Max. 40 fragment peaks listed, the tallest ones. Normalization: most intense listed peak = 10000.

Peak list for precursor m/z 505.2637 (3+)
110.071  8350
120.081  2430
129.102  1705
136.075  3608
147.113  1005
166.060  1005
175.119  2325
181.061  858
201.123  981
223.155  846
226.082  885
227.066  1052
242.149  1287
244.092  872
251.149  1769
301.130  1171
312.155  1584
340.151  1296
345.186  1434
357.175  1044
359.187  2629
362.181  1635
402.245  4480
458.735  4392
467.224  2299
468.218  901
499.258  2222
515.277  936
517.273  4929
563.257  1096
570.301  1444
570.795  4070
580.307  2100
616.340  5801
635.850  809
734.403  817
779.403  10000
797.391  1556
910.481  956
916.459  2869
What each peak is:
mz,ion
175.12,y1
402.25,y3
517.27,y4
616.34,y5
779.40,y6
916.46,y7
458.74,y7^2
515.28,y8^2
635.85,y10^2
244.09,b2
357.18,b3
499.26,b8^2
570.30,y9-H2O^2
570.80,y9-NH3^2
226.08,b2-H2O
227.07,b2-NH3
340.15,b3-NH3
467.22,b4-H2O
580.31,b5-H2O
359.19,b6-H2O^2
223.16,int. IH-CO
242.15,int. IQ
251.15,int. IH
301.13,int. HY
110.07,immonium H
136.08,immonium Y
Top candidate: QDIQIHYVDLNR (prob. 99%)
Modified residues: none; Chemical formula: C66H104N20O21; Calculated monoisotopic mass: 1512.7685 Da; Error: +0.5 ppm; Intensity explained: 80%; Order taken from the database: Q1-D2, L10-N11

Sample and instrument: The sample under study is from Maribacter sp. MAR_2009_72. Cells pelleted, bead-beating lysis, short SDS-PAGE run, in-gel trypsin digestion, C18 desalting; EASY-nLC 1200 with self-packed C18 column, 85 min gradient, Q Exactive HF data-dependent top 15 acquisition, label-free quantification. Sample details: strain: MAR_2009_72 (DSM 29384); material: cells; medium: HaHa_100V with 0.3 g/L casamino acids; treatment: galactose; dose: 2 g/L; time: harvest at OD600 0.25. Peptides were produced with trypsin as the protease. Instrument and fragmentation method: Q Exactive HF, HCD.